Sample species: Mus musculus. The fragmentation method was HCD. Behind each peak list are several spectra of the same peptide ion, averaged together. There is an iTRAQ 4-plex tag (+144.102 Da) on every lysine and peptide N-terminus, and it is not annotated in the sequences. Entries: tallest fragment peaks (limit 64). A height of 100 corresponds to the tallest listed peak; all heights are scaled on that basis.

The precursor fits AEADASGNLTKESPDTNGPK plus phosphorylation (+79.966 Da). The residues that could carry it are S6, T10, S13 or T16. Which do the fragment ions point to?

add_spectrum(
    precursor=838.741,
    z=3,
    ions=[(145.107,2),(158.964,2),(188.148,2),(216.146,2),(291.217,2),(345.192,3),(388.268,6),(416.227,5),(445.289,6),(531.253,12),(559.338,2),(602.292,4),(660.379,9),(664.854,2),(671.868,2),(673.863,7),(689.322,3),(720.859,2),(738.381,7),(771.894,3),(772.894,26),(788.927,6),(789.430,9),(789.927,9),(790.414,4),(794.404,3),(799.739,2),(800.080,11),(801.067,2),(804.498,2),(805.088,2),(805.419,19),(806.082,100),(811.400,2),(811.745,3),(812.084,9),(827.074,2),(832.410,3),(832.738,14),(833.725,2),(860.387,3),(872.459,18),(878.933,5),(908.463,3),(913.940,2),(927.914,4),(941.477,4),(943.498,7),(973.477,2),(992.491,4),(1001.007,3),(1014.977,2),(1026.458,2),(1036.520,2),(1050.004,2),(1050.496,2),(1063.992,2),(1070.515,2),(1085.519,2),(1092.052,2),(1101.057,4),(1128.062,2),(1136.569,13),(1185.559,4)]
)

Ion(s) b(11)^2+ at 673.863, y(10)^2+ at 720.859 and b(12)^2+ at 738.381: match for S13, no match for T10. When tested against y(5) at 660.379, y(7) at 872.459 and b(15)^2+ at 927.914, the placement at S13 holds and the placement at T16 does not. b(11)^2+ at 673.863, b(6) at 689.322 and b(12)^2+ at 738.381 can be matched with the modification on S13, but not with it on S6. The peptide is AEADASGNLTKES[+79.9663]PDTNGPK; the site is S13.

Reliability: confident
Annotation:
145.107	tag ion
188.148	a(1)
216.146	b(1)
291.217	y(1)
345.192	b(2)
388.268	y(2)
416.227	b(3)
445.289	y(3)
531.253	b(4)
559.338	y(4)
602.292	b(5)
660.379	y(5)
664.854	b(11)-H2O^2+
671.868	y(10)-H3PO4^2+
673.863	b(11)^2+
689.322	b(6)
720.859	y(10)^2+
738.381	b(12)^2+
772.894	b(13)-H3PO4^2+
806.082	precursor-H3PO4^3+
832.738	precursor-H2O^3+
860.387	b(8)
872.459	y(7)
878.933	b(15)-H3PO4^2+
927.914	b(15)^2+
941.477	y(8)-H3PO4
943.498	y(16)-H3PO4^2+
973.477	b(9)
992.491	y(16)^2+
1001.007	y(17)-H3PO4^2+
1014.977	b(18)-H3PO4^2+
1026.458	b(17)-H2O^2+
1036.520	y(18)-H3PO4^2+
1050.004	y(17)^2+
1050.496	y(17)^2+ M+1
1063.992	b(18)^2+
1070.515	y(9)-H3PO4
1085.519	y(18)^2+
1101.057	y(19)-H3PO4^2+